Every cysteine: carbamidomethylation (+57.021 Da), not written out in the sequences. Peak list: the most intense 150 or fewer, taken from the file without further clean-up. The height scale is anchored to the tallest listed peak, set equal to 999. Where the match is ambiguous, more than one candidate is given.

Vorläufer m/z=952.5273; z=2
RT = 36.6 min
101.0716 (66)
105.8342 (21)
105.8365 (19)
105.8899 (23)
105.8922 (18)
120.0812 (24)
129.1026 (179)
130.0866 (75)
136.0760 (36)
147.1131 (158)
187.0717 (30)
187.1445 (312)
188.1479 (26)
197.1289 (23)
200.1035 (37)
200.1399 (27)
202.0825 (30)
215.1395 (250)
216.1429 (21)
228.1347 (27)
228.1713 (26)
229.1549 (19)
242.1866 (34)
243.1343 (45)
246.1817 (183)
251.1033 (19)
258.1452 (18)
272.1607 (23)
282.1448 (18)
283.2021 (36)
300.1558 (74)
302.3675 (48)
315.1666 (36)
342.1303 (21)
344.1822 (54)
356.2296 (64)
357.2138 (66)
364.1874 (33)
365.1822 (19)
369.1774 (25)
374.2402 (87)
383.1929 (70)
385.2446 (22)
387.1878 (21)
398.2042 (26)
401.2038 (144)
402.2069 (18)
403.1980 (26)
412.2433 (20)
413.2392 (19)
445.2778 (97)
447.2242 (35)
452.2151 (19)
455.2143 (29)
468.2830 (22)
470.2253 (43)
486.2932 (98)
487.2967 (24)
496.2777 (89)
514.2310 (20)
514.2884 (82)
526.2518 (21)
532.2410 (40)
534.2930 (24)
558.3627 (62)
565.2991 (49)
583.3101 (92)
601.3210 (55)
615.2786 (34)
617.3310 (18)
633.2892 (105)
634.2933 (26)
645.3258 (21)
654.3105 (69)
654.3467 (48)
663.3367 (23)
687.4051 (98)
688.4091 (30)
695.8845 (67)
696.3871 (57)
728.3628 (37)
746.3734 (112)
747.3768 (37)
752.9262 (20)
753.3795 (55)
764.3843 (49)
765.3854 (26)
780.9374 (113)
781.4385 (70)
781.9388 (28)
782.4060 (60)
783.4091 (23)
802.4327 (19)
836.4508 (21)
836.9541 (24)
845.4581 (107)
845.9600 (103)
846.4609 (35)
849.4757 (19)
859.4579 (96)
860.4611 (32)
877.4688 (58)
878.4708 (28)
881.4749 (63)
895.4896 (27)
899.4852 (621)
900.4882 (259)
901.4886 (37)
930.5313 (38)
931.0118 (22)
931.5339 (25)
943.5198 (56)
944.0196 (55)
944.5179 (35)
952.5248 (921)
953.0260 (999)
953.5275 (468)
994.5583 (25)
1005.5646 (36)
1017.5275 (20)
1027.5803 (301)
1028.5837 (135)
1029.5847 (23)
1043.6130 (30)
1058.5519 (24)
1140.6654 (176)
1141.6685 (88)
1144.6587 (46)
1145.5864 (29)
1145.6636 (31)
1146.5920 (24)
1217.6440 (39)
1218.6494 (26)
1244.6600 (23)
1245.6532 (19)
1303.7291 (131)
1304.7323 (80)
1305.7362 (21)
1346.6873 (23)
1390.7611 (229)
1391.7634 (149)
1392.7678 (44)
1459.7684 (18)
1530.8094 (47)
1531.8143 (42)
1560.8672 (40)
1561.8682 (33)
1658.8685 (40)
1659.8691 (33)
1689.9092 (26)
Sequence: TLQ(deam)GLSYLKPDELAQVK
Assignment confidence: very high, 99%
Elemental formula: C86H142N20O28
Calculated mass: 1903.0302 Da
Mass error: +5.1 ppm
Explained intensity: 86%
Backbone bonds with an ion: 15 of 16
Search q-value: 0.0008
Matched peaks: precursor(2+) isotope 953.03, precursor(2+) 952.52, y8 899.49, precursor(2+) 2nd isotope 953.53, a2 187.14, y9 1027.58, y8 isotope 900.49, b2 215.14, y12 1390.76, y2 246.18, y1-H2O 129.10, y10 1140.67, y1 147.11, y12 isotope 1391.76, b4 401.20, y9 isotope 1028.58, y11 1303.73, y14(2+) 780.94, b7-H2O 746.37, y15(2+) 845.46, y15(2+) isotope 845.96, y6 687.41, a5 486.29, y4 445.28, b8-H2O 859.46, b6-H2O 583.31, b5-H2O 496.28, y10 isotope 1141.67, y3 374.24, b5 514.29, y11 isotope 1304.73, y1-NH3 130.09, internal LQ(deam)G 300.16, y14(2+) isotope 781.44, b4-H2O 383.19, internal PDELAQ 654.31, y12(2+) 695.88, y3-NH3 357.21, imm Q 101.07, y3-H2O 356.23, y8-H2O 881.47, y5 558.36, b8 877.47, y12(2+) isotope 696.39, precursor-H2O(2+) 943.52, precursor-H2O(2+) isotope 944.02, b6 601.32, b3 344.18, b7 764.38, b14 1530.81, internal LQ(deam) 243.13, y12 2nd isotope 1392.77, internal KPDE 470.23, b14 isotope 1531.81, y14 1560.87, b15 1658.87, b11 1217.64, y8 2nd isotope 901.49, b7-H2O isotope 747.38, internal AQ 200.10, imm Y 136.08, b9 1005.56, y15(2+) 2nd isotope 846.46, precursor-H2O(2+) 2nd isotope 944.52, internal LK 242.19, b15 isotope 1659.87, y14 isotope 1561.87, internal LSY 364.19, b8-H2O isotope 860.46, y6 isotope 688.41, internal Q(deam)G 187.07, internal PDEL 455.21, b8 isotope 878.47, y14(2+) 2nd isotope 781.94, internal QV 228.13, internal QV-CO 200.14, b11 isotope 1218.65, b7 isotope 765.39, y2-H2O 228.17, a2 isotope 188.15, y15 1689.91, a5 isotope 487.30, y15-H2O(2+) isotope 836.95, b2-H2O 197.13, y9 2nd isotope 1029.58, b12 1346.69, y15-H2O(2+) 836.45, internal Q(deam)GLS 387.19, internal PDE 342.13, y11 2nd isotope 1305.74, b2 isotope 216.14, internal PDELA 526.25, internal LQ(deam)GL 413.24, y7 802.43, a8 849.48, internal SY 251.10, y2-NH3 229.15, internal GLS 258.15, b13 1459.77, b4 isotope 402.21

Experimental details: The sample comes from Legionella pneumophila. The sample was digested using trypsin. Instrument and fragmentation method: Q Exactive, HCD.